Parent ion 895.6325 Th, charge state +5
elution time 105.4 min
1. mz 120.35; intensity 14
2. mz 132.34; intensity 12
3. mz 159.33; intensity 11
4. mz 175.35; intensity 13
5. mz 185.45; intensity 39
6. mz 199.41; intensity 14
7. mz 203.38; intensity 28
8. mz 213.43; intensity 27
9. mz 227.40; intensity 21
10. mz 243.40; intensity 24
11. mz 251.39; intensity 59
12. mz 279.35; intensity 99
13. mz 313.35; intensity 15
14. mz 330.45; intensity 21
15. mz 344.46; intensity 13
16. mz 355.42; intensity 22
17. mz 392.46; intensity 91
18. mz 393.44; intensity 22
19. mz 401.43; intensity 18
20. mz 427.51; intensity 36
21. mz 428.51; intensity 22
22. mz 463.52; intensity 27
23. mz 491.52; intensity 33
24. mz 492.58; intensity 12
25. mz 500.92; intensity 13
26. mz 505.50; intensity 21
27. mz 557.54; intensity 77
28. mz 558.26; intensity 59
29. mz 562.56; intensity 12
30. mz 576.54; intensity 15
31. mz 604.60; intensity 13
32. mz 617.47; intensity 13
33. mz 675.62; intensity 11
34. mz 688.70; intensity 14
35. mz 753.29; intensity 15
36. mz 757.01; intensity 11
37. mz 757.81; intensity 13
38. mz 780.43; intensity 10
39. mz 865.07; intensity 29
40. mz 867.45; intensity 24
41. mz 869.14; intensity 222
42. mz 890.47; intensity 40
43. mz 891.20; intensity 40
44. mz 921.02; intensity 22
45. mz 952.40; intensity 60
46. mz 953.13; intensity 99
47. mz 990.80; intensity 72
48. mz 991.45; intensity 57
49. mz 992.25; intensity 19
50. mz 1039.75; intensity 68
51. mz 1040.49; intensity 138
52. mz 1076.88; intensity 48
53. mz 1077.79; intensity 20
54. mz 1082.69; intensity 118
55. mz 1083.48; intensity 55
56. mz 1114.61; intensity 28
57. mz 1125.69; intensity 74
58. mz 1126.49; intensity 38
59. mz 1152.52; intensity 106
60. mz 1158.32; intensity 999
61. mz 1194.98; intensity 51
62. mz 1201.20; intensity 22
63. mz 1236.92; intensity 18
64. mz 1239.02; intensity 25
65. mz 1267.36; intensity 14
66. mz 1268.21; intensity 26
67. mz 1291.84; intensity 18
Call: FMLVLASNQPEQFDWAINDRINEMVHFDLPGQEERER
Confidence: 90%
Calculated mass: 4473.1270 Da
Error: -0.2 ppm
Explained intensity: 14%
Cleavages seen: 6 of 36
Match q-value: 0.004
Protein match: ATPase family AAA domain-containing protein 3A (ATAD3A, Q9NVI7)
Organism: Homo sapiens
Observed mass: 4473.126 Da
Order not fixed by the main ion series: F1-M2, L5-F13, D14-W15, A16-D28, L29-R37
Ions assigned: 251.39 [a2]; 279.35 [b2]; 392.46 [b3]; 393.44 [b3 isotope]; 491.52 [b4]; 492.58 [b4 isotope]; 557.54 [y9++]; 890.47 [y22+++]; 990.80 [y24+++]

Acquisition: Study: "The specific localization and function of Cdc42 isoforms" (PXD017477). Organism: Homo sapiens. Experimental condition: strain: HEK; material: cell lysate; extract: GFP-Trap immunoprecipitation, on-bead trypsin/LysC digest; time: 2 days after transfection. The enzyme used for digestion was trypsin. The measurements used Orbitrap Fusion as the mass spectrometer and HCD for fragmentation. Expect fragment mass errors of up to 0.5 m/z.